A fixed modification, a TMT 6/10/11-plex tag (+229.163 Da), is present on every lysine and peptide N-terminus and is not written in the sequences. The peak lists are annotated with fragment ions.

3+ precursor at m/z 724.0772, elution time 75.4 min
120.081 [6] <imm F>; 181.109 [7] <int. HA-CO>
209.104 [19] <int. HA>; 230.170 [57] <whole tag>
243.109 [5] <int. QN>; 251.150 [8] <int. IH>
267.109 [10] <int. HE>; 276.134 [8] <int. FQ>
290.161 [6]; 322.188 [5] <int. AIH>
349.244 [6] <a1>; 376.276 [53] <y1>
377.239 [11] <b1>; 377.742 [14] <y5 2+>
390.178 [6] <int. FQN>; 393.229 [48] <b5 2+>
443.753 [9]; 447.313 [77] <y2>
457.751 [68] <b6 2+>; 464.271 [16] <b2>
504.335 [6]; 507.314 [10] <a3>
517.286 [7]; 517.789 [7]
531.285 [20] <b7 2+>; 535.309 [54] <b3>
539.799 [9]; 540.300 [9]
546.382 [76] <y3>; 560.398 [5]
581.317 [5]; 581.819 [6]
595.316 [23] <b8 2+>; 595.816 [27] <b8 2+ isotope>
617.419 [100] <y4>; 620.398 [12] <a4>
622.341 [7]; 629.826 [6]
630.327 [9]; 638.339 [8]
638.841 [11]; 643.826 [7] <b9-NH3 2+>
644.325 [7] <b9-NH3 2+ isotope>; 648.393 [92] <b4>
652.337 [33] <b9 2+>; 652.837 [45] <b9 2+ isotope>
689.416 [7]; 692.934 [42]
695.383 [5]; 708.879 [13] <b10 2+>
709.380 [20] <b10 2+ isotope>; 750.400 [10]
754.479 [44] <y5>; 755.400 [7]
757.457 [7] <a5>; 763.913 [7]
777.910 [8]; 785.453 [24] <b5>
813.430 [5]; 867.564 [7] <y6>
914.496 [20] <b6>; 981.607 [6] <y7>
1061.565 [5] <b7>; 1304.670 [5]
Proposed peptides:
  FSAIHEFQNLHAVAK	99%
Molecular formula: C95[13C]8H158N24[15N]2O25
Precursor error: -0.1 ppm
Intensity explained: 84%
Cleavages seen: 14 of 14
Organism: Drosophila melanogaster
Precursor neutral mass: 2169.210 Da
Order not shown by the fragments: none

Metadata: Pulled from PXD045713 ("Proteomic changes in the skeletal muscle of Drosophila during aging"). Species sampled: Drosophila melanogaster. Sample details: run type: fraction series; strain: w1118; material: thorax (skeletal muscle), male; mixed conditions: age 1 week and 8 weeks; fraction: 8. Protease: trypsin. Instrument used: Orbitrap Fusion. Fragmentation used: HCD.